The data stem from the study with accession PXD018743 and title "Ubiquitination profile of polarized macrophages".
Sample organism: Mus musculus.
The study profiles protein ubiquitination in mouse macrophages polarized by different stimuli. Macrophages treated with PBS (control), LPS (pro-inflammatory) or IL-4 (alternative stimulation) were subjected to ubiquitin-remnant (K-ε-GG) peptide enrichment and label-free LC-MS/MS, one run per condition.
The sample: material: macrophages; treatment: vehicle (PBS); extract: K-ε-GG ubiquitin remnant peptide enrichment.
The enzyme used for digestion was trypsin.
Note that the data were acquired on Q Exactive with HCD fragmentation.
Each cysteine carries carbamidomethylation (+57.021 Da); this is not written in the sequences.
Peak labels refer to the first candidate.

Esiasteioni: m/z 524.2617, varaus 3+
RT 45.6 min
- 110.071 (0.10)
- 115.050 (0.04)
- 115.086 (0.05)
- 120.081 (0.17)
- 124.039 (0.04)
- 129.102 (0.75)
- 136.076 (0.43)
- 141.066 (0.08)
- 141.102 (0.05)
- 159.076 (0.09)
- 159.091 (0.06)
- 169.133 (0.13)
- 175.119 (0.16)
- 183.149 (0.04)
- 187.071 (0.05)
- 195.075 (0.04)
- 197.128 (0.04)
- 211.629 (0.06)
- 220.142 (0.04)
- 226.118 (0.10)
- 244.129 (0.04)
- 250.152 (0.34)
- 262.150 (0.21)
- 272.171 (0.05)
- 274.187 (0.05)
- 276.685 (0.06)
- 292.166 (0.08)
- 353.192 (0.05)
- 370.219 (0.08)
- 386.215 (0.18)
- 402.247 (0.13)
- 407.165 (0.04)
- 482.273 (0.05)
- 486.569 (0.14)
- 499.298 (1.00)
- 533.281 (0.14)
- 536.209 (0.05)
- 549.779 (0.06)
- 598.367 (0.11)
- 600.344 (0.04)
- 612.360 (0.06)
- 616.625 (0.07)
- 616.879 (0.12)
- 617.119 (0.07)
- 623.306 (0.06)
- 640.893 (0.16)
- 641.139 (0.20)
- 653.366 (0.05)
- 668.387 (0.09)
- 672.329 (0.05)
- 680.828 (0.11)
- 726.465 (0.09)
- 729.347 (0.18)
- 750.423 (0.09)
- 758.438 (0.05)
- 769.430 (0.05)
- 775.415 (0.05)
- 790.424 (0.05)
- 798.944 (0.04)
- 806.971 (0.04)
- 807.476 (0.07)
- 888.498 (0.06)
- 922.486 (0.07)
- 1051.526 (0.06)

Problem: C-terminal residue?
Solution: It is arginine (R).

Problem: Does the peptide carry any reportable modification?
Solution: Yes, it carries a diglycine remnant of ubiquitin on K8.

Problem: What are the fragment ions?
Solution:
H immonium	110.07
F immonium	120.08
y1	175.12
a2	183.15
y3	386.22
y11 3+	486.57
y4	533.28
y9 2+	623.31
y10 2+	680.83
y11 2+	729.35
y5	775.42
y6	922.49
y7	1051.53

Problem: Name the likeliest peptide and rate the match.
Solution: LPDGHEFK(gg)FPNR
Assignment confidence: confident